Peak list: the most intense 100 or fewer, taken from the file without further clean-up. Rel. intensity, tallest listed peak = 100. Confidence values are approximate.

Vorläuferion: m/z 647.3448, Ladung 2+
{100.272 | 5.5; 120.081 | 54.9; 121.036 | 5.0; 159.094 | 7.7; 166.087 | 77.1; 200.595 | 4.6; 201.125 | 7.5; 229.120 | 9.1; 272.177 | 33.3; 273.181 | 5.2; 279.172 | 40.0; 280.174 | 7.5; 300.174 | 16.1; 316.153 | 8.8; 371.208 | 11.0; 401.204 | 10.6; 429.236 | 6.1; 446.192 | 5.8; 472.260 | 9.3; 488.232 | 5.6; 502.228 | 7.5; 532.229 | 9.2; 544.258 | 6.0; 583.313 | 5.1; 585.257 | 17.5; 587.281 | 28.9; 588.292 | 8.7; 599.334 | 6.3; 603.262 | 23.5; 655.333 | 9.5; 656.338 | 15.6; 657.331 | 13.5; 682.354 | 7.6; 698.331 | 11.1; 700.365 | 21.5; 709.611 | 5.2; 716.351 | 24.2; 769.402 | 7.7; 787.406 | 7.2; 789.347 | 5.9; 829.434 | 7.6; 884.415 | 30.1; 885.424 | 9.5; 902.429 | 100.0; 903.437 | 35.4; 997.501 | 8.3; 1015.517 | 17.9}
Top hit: WIATDLSDIIF
Estimated confidence: very strong, 99%
Modified residues: none
Calculated mass: 1292.6653 Da
Precursor error: +7.6 ppm
Cleavages seen: 9 of 10
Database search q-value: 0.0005
Residues whose order the peaks leave open: W1-I2
Assignments: b8 at 902.429, y1 at 166.087, immonium F at 120.081, y2 at 279.172, b8 iso1 at 903.437, a2 at 272.177, b8-H2O at 884.415, b5 at 587.281, b6 at 700.365, b9 at 1015.517, b2 at 300.174, b3 at 371.208, int. IATD at 401.204, b8-H2O iso1 at 885.424, b4 at 472.260, int. DL at 229.120, int. DLS at 316.153, b9-H2O at 997.501, b7-H2O at 769.402, immonium W at 159.094, b6-H2O at 682.354, int. LS at 201.125, y2 iso1 at 280.174, b7 at 787.406, int. LSDI at 429.236, a2 iso1 at 273.181

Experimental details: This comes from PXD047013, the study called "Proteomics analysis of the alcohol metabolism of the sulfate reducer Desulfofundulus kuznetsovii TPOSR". The biological source of the sample is Desulfofundulus sp. TPOSR. The sample: strain: TPOSR (DSM 110707); genome: GCF_011393055.1; material: cells; treatment: methanol (20 mM) as electron donor; time: mid-exponential phase. The peptides result from digestion with trypsin. The measurements used Orbitrap Exploris 480 as the mass spectrometer and HCD for fragmentation.